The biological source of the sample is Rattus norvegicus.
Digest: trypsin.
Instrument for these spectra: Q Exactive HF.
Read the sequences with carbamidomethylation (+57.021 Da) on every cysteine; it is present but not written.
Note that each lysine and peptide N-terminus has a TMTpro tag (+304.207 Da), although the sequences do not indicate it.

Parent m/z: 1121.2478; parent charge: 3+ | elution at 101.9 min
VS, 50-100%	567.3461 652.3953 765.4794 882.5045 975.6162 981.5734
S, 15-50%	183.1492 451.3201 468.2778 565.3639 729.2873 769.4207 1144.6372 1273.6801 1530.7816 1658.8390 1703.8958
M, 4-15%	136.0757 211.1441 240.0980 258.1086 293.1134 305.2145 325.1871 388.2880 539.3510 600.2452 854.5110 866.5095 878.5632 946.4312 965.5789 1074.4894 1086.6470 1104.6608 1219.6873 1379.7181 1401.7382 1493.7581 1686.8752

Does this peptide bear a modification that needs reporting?
Yes. Modification list: oxidation on W3.

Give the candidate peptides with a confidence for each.
1) YVW(+15.99)LVYEQEQPLNCDEPILSNK 0.90

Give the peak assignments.
- Y immonium, 136.0757
- int. PL-CO, 183.1492
- int. PL, 211.1441
- int. EQ-H2O, 240.0980
- int. EQ, 258.1086
- int. YE, 293.1134
- intact tag, 305.2145
- int. PLN, 325.1871
- y1, 451.3201
- b1, 468.2778
- a2, 539.3510
- y2, 565.3639
- b2, 567.3461
- int. PLNCD, 600.2452
- y3, 652.3953
- int. PLNCDE, 729.2873
- y4, 765.4794
- b3, 769.4207
- a4, 854.5110
- y5, 878.5632
- b4, 882.5045
- y6, 975.6162
- b5, 981.5734
- y7-H2O, 1086.6470
- y7, 1104.6608
- b6, 1144.6372
- y8, 1219.6873
- b7, 1273.6801
- y9, 1379.7181
- b8, 1401.7382
- y10, 1493.7581
- b9, 1530.7816
- b10, 1658.8390
- y12-NH3, 1686.8752
- y12, 1703.8958

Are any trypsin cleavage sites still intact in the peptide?
The peptide contains none.

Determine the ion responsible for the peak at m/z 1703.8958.
The peak at m/z 1703.8958 belongs to y12, i.e. the last 12 residues (PLNCDEPILSNK), charge 1+.